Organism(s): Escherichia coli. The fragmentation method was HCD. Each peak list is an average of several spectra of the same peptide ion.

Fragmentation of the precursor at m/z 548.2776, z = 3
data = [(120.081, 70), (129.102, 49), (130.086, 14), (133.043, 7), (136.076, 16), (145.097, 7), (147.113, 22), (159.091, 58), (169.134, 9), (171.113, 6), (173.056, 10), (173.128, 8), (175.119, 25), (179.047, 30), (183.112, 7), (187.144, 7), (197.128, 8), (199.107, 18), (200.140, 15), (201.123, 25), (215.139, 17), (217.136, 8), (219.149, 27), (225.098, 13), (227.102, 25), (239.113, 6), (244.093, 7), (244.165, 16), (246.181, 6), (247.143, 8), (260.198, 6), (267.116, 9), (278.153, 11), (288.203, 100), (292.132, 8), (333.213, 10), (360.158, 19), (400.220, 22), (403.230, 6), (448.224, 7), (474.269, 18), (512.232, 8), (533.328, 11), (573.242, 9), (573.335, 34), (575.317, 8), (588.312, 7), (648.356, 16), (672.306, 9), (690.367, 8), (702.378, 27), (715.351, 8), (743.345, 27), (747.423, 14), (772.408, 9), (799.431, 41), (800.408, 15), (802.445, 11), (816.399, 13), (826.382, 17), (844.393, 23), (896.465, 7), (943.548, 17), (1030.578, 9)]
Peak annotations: 175.12 -> y1 +R | 288.20 -> y2 +I | 403.23 -> y3 +D | 474.27 -> y4 +A | 573.34 -> y5 +V | 702.38 -> y6 +E | 799.43 -> y7 +P | 400.22 -> y7^2 | 573.24 -> b4 | 672.31 -> b5 +V | 743.35 -> b6 +A | 844.39 -> b7 +T | 826.38 -> b7-H2O | 715.35 -> a6 | 816.40 -> a7 | 512.23 -> int(PEVAD) | 159.09 -> imm W
Best hit: WDRDVATPEVADIR
Conf.: firm, 99%
Not ruled out: none in contention
Molecular formula: C71H111N21O24 | Calculated mass: 1641.8111 Da | Cleavages seen: 10 of 13 | Taxon: Escherichia coli